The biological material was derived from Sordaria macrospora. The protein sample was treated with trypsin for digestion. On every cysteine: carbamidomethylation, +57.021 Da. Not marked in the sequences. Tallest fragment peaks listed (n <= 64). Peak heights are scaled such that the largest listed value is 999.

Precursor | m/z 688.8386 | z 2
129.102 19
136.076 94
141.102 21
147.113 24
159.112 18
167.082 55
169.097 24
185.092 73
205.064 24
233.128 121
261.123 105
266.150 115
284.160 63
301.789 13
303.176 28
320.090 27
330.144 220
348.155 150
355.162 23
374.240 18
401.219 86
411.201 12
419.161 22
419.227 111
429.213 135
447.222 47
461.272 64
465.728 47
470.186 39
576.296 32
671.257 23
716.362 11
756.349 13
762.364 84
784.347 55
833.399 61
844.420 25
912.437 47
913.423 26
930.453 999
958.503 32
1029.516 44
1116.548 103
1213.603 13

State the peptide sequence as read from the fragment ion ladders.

The precursor appears at m/z 688.8386 with charge 2+; its neutral mass is 1375.663 Da.

y ions read from the C-terminal end; the starting point is water plus a proton (19.018):
y1 147.113: +128.095 = K
y3 374.240: +227.127 = a gap that could be A + R, or L/I + N, or Q + V
y4 461.272: +87.032 = S
y5 576.296: +115.024 = D
y? 762.364: +186.068 = a gap that could be W, or A + D, or E + G
y? 833.399: +71.035 = A
y? 930.453: +97.054 = P
y? 1029.516: +99.063 = V
y? 1116.548: +87.032 = S
y? 1213.603: +97.055 = P
Step from the last y ion to MH+: 163.07 = Y

For the b series, read from the N-terminus and start from a proton (1.007):
b2 261.123: +260.116 = a gap that could be L/I + M(+15.99), or P + Y
b3 348.155: +87.032 = S
b4 447.222: +99.067 = V

The steps fix YPSVPA[186.068]DS[227.127]K, where a mass stands for residues that they leave open.

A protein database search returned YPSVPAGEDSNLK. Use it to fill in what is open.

The gap of 186.068 is GE, calculated 186.064.
The gap of 227.127 is NL, calculated 227.127.
Its calculated mass is 1375.662 Da, and the precursor gives 1375.663.

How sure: 99%
Assignments:
- y(1) +K, 147.11
- y(3) +NL, 374.24
- y(4) +S, 461.27
- y(5) +D, 576.30
- y(7) +GE, 762.36
- y(8) +A, 833.40
- y(9) +P, 930.45
- y(9)++, 465.73
- y(10) +V, 1029.52
- y(11) +S, 1116.55
- y(12) +P, 1213.60
- b(2) +YP, 261.12
- b(3) +S, 348.16
- b(4) +V, 447.22
- y(1)-H2O, 129.10
- y(9)-H2O, 912.44
- y(9)-NH3, 913.42
- b(3)-H2O, 330.14
- b(4)-H2O, 429.21
- a(2), 233.13
- a(4), 419.23
- internal-PA-CO, 141.10
- internal-PS-H2O, 167.08
- internal-PA, 169.10
- internal-PS, 185.09
- internal-PSV-H2O, 266.15
- internal-PSV, 284.16
- internal-PAGE, 355.16
- internal-PAGED, 470.19
- imm. Y, 136.08